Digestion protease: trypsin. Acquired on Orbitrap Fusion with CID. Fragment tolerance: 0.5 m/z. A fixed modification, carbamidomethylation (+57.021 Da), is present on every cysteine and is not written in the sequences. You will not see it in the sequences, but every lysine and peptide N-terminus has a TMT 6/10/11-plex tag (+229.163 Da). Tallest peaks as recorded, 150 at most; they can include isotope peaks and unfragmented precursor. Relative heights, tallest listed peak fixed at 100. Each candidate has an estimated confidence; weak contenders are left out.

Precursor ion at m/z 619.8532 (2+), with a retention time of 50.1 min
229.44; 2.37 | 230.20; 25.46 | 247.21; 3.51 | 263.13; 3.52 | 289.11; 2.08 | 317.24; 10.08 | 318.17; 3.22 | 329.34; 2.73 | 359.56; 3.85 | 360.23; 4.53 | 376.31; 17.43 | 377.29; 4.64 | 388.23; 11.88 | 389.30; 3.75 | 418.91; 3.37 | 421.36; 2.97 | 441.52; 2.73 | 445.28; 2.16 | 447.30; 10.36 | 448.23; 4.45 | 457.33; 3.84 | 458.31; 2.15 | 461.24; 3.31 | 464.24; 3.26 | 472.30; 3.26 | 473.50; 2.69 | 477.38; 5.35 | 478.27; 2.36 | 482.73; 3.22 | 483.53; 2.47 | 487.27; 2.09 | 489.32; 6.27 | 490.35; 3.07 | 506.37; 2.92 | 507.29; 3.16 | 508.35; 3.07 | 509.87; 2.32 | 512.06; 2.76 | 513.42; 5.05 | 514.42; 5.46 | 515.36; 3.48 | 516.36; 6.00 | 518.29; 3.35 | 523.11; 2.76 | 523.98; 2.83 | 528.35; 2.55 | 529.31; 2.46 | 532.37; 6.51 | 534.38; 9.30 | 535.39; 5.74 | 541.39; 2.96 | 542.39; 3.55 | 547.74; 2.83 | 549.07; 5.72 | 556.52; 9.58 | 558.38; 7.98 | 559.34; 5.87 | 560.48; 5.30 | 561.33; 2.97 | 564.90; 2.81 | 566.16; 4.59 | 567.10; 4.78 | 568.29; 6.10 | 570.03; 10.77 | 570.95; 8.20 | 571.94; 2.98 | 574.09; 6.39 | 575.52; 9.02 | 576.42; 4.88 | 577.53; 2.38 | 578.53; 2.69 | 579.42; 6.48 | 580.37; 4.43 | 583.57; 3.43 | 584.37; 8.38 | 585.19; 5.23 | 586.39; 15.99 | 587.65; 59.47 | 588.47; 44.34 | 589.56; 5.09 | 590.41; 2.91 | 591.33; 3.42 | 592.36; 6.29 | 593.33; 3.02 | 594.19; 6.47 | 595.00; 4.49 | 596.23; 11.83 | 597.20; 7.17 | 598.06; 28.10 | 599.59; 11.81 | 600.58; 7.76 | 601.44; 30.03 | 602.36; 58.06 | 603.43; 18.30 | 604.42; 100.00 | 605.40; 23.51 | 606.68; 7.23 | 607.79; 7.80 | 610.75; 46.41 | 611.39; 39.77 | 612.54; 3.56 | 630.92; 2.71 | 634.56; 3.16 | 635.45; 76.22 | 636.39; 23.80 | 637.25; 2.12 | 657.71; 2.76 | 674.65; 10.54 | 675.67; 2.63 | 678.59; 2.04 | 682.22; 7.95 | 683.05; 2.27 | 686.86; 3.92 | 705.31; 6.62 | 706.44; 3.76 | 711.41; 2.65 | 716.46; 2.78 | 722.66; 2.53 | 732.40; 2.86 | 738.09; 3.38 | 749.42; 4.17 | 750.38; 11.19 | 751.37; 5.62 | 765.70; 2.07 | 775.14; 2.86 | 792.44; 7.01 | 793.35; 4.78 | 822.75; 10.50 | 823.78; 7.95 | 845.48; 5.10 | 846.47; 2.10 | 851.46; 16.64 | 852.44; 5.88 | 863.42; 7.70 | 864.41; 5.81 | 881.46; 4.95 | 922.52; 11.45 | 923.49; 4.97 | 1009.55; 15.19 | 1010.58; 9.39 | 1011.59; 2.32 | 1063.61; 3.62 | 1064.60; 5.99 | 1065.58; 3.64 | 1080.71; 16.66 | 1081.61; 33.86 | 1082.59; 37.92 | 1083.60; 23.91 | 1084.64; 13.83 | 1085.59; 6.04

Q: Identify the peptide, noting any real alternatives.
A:
- SATDTSAK (confidence 0.99)

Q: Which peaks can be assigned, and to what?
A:
mz,ion
376.31,y1
447.30,y2
534.38,y3
635.45,y4
750.38,y5
851.46,y6
922.52,y7
317.24,b1
388.23,b2
489.32,b3
604.42,b4
705.31,b5
792.44,b6
863.42,b7
516.36,y3-18
732.40,y5-18
586.39,b4-18
845.48,b7-18
360.23,a2
610.75,precursor-18^2
377.29,y1 M+1
389.30,b2 M+1
605.40,b4 M+1
636.39,y4 M+1
706.44,b5 M+1
751.37,y5 M+1
846.47,b7-18 M+1
852.44,y6 M+1
923.49,y7 M+1

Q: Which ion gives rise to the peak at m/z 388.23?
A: m/z 388.23, ion b2, the first 2 residues (SA), charge 1+.

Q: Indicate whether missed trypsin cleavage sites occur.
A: No missed sites.